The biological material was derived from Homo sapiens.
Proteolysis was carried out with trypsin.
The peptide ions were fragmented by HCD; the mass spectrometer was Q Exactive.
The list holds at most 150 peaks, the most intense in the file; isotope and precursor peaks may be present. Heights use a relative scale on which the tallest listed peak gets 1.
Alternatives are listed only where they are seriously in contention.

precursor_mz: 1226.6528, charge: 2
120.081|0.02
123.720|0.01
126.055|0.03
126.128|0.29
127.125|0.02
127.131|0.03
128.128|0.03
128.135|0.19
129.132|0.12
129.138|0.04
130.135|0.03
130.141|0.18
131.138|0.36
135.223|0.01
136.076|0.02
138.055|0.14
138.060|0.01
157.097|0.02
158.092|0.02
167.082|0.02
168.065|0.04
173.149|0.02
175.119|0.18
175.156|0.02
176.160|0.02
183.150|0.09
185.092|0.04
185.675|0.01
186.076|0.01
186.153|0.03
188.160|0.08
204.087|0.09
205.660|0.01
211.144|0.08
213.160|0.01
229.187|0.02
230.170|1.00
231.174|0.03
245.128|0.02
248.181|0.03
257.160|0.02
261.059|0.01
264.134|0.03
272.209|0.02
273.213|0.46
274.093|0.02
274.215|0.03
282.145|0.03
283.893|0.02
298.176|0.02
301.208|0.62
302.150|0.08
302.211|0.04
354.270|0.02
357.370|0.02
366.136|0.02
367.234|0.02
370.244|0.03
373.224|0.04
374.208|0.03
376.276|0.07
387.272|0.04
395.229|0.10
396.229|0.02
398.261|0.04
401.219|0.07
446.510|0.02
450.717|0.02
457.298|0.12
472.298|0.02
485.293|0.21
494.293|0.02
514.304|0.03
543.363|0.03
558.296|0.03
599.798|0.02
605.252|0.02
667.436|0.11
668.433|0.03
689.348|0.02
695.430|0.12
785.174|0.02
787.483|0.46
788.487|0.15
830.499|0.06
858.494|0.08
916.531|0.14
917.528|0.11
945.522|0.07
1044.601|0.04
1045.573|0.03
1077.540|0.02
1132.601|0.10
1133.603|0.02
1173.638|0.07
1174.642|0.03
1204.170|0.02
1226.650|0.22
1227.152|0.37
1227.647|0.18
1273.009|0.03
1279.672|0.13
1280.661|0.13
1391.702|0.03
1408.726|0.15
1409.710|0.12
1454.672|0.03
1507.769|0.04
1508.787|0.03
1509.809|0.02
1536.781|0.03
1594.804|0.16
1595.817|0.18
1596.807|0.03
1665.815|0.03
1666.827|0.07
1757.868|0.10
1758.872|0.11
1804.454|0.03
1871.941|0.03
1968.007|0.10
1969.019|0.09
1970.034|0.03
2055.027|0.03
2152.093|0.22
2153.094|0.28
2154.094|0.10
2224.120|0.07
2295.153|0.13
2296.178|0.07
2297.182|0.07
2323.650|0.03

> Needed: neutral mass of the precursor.
Computed: 2451.291 Da. Method: (m/z − 1.00728) × 2.

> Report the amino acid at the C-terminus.
Arginine [R].

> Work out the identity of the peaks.
175.119 (y(1) +R) | 387.272 (y(3) +IV) | 543.363 (y(5) +GV) | 787.483 (y(7) +PF) | 916.531 (y(8) +E) | 1045.573 (y(9) +E) | 1132.601 (y(10) +S) | 1279.672 (y(11) +F) | 1408.726 (y(12) +E) | 1507.769 (y(13) +V) | 1594.804 (y(14) +S) | 1757.868 (y(15) +Y) | 1968.007 (y(17) +PL) | 2055.027 (y(18) +S) | 2152.093 (y(19) +P) | 301.208 (b(1) +[+229.1629]-A) | 398.261 (b(2) +P) | 485.293 (b(3) +S) | 695.430 (b(5) +PL) | 858.494 (b(6) +Y) | 945.522 (b(7) +S) | 1044.601 (b(8) +V) | 1173.638 (b(9) +E) | 1536.781 (b(12) +FSE) | 1665.815 (b(13) +E) | 158.092 (y(1)-NH3) | 257.160 (y(2)-NH3) | 370.244 (y(3)-NH3) | 558.296 (y(10)-NH3^2+) | 1391.702 (y(12)-NH3) | 273.213 (a(1)) | 457.298 (a(3)) | 667.436 (a(5)) | 830.499 (a(6)) | 917.528 (a(7)) | 1508.787 (a(12)) | 1226.650 (p^2+) | 157.097 (internal GV) | 167.082 (internal PS-H2O) | 183.150 (internal PL-CO) | 185.092 (internal PS) | 211.144 (internal PL) | 213.160 (internal VI) | 245.128 (internal PF) | 264.134 (internal PSP-H2O) | 282.145 (internal PSP) | 298.176 (internal SPL) | 302.150 (internal PFG) | 374.208 (internal PLY) | 395.229 (internal PSPL) | 401.219 (internal PFGV) | 514.304 (internal PFGVI) | 689.348 (internal PLYSVE) | 120.081 (F immonium) | 136.076 (Y immonium) | 230.170 (whole tag) | 126.128 (reporter ion) | 127.125 (reporter ion) | 127.131 (reporter ion) | 128.128 (reporter ion) | 128.135 (reporter ion) | 129.132 (reporter ion) | 129.138 (reporter ion) | 130.135 (reporter ion) | 130.141 (reporter ion) | 131.138 (reporter ion) | 231.174 (whole tag M+1) | 274.215 (a(1) M+1) | 302.211 (b(1) M+1) | 396.229 (internal PSPL M+1) | 668.433 (a(5) M+1) | 788.487 (y(7) M+1) | 1133.603 (y(10) M+1) | 1174.642 (b(9) M+1) | 1227.152 (p^2+ M+1) | 1227.647 (p^2+ M+2) | 1595.817 (y(14) M+1) | 1596.807 (y(14) M+2) | 1758.872 (y(15) M+1) | 1969.019 (y(17) M+1) | 1970.034 (y(17) M+2) | 2153.094 (y(19) M+1) | 2154.094 (y(19) M+2)

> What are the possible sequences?
[+229.1629]-APSPLYSVEFSEEPFGVIVR, 99%

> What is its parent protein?
Lysosomal alpha-glucosidase (GAA, P10253), residues 204 to 223.

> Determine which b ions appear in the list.
b1, b2, b3, b5, b6, b7, b8, b9, b12 and b13.

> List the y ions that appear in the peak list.
y1, y3, y5, y7, y8, y9, y10, y11, y12, y13, y14, y15, y17, y18 and y19.

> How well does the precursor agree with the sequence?
The theoretical value, m/z 1226.6517, yields a relative error of +0.9 ppm.